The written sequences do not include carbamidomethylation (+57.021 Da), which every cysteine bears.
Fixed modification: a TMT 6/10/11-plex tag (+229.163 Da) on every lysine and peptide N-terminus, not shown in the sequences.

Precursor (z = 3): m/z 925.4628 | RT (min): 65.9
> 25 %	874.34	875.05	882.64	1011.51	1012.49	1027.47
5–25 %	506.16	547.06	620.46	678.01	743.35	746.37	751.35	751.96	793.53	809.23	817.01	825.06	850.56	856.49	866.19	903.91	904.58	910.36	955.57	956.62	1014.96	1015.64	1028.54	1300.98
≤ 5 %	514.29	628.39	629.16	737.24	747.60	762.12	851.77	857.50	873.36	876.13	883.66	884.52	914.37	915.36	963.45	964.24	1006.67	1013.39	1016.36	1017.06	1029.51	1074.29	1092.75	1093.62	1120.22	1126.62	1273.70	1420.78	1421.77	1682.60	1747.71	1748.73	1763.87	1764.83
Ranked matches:
  LGIDDLVHFDFM[Oxidation]DPPAPETLMR: 0.99
Modified residues: oxidation on M12
Molecular formula: C122[13C]4H193N28[15N]O37S2
Calculated mass: 2773.3658 Da
Error: +0.3 ppm
Backbone bonds with an ion: 12 of 21
Observed mass: 2773.367 Da
Stretches of unproven order: L1-D4, P15-A16, P17-R22
Peak annotations: 547.06 (b8^2), 620.46 (b9^2), 628.39 (b4), 678.01 (b10^2 or y17^3), 743.35 (b5), 746.37 (y6), 751.35 (b11^2), 825.06 (b12^2), 856.49 (b6), 873.36 (b13-H2O^2), 882.64 (b13^2), 910.36 (y15^2), 914.37 (y8), 955.57 (b7), 956.62 (b7 iso1), 1011.51 (y9), 1012.49 (y9 iso1), 1014.96 (b16^2), 1092.75 (b8), 1093.62 (b8 iso1), 1126.62 (y10), 1273.70 (y11), 1420.78 (y12), 1421.77 (y12 iso1), 1682.60 (y14), 1763.87 (b13), 1764.83 (b13 iso1)

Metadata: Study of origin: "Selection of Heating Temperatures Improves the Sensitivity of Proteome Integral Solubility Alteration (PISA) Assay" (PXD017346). Species: Homo sapiens. Recorded for this sample: material: cell line lysate. Digestion was done with trypsin. MS/MS on Orbitrap Fusion, fragmentation by CID. Fragment tolerance: 0.5 m/z.